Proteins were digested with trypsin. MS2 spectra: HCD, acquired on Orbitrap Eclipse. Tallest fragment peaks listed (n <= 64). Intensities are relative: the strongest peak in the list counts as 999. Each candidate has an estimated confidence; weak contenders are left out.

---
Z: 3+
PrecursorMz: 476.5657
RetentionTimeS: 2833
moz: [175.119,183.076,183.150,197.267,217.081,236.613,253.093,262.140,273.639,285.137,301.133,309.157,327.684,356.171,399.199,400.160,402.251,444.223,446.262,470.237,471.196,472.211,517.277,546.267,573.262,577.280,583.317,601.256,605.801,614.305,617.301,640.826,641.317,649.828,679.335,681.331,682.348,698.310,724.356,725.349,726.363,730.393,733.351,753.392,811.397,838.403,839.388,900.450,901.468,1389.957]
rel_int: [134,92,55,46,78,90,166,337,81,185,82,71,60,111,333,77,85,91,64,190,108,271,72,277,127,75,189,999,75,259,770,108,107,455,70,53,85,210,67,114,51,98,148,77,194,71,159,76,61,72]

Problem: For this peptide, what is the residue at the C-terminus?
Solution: Lysine (K)

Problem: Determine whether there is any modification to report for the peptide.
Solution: Yes. The peptide carries the following: acetylation on the N-terminus.

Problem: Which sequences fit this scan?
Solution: [Acetyl]-SADREPLAFHDK, 0.99

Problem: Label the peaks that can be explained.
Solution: b(5) (601.256); y(5) (617.301); y(11)²⁺ (649.828); y(2) (262.140); y(3) (399.199); y(4) (546.267); b(4) (472.211); y(10)²⁺ (614.305); b(6) (698.310); b(7) (811.397); y(8)-NH3²⁺ (470.237); internal FH (285.137); internal HD (253.093); a(5) (573.262); internal AFH (356.171); y(11)-H2O²⁺ (640.826); internal AFHD (471.196); y(11)-NH3²⁺ (641.317); y(6) (730.393); b(2)-H2O (183.076); a(4) (444.223); b(4)²⁺ (236.613); b(5)²⁺ (301.133); y(4)²⁺ (273.639); internal FHD (400.160); y(10)-NH3²⁺ (605.801); y(5)²⁺ (309.157)

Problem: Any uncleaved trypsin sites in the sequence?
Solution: No cut occurred after R4, so the count is 1.

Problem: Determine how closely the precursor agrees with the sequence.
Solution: The m/z calculates to 476.5686, so the error is -6.2 ppm.

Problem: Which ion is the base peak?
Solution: m/z 601.256 is assigned as b(5), that is, the first 5 residues (SADRE), charge 1+.